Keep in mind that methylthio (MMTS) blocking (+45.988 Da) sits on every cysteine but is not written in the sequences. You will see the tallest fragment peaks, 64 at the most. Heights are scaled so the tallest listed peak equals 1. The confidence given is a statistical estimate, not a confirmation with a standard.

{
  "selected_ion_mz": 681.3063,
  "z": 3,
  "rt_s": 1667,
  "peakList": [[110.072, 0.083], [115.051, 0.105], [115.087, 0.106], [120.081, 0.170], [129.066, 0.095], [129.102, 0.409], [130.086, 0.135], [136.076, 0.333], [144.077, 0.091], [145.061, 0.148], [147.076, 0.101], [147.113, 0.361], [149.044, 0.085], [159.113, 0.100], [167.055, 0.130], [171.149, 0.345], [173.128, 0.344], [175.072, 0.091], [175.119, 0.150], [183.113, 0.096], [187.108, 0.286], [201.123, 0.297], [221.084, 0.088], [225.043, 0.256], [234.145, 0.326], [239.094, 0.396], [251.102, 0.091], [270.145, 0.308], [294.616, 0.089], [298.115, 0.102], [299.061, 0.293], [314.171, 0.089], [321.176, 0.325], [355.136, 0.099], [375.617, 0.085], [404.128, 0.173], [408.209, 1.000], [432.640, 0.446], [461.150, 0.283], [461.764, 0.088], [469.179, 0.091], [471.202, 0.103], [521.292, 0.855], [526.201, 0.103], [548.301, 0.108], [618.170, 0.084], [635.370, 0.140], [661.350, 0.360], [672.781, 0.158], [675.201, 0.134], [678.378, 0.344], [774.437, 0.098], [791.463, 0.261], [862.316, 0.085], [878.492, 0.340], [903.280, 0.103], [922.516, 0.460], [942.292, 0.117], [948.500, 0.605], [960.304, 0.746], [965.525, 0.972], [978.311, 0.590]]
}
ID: SGGGGGGGGCGGGGGVSSLR(+0.98)ISSSK 40% / something unlisted 60%
Neutral mass: 2040.897 Da
Ion assignments: internal GG at 115.051; y1-H2O at 129.102; y1-NH3 at 130.086; b2 at 145.061; internal SS-CO at 147.076; y1 at 147.113; internal VS-CO at 159.113; internal SL-CO at 173.128; internal SS at 175.072; internal SL-H2O at 183.113; internal VS at 187.108; internal SL at 201.123; y2 at 234.145; b5-H2O at 298.115; y3 at 321.176; b6-H2O at 355.136; y4 at 408.209; b8-H2O at 469.179; y5 at 521.292; b9-H2O at 526.201; y6-NH3 at 661.350; b10-H2O at 675.201; y6 at 678.378; y7-NH3 at 774.437; y7 at 791.463; y8 at 878.492; b14-H2O at 903.280; y9-NH3 at 948.500; b15-H2O at 960.304; y9 at 965.525; b15 at 978.311

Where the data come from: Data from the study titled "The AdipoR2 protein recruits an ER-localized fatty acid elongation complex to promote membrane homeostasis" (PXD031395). The study's record names Caenorhabditis elegans and Homo sapiens. The enzyme used for digestion was trypsin. Fragmentation method: HCD.